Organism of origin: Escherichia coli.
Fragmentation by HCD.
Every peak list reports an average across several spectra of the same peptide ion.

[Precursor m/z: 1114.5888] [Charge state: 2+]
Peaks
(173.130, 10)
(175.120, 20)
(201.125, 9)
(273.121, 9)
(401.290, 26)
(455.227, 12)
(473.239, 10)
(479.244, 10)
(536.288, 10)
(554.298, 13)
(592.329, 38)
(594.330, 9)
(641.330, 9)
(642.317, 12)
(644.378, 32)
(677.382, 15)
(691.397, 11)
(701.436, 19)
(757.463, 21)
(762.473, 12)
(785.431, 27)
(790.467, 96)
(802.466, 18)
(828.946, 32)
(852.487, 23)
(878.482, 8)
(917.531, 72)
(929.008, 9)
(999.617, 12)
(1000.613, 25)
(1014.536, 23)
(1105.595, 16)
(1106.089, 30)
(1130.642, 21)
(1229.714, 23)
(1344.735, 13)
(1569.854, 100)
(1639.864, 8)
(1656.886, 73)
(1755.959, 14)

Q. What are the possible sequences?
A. SIGNTVSPQDVMNKLGADILR (confidence 99%)

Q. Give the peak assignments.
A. 173.130: a2; 175.120: y1; 201.125: b2; 273.121: internal GNT; 401.290: y3; 455.227: b5-H2O; 473.239: b5; 554.298: b6-H2O; 641.330: b7-H2O; 642.317: b7-NH3; 644.378: y6; 757.463: y7; 785.431: y14²⁺; 828.946: y15²⁺; 878.482: y16²⁺; 929.008: y17²⁺; 1014.536: y19²⁺; 1105.595: prec-H2O²⁺; 1106.089: prec-NH3²⁺; 1130.642: y10; 1229.714: y11; 1344.735: y12; 1569.854: y14; 1639.864: y15-NH3; 1656.886: y15; 1755.959: y16

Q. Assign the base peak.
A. Peak at m/z 1569.854, assigned y14: the last 14 residues (PQDVMNKLGADILR), charge 1+.

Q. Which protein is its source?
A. Isoleucine--tRNA ligase (ileS, P00956), residues 606 to 626.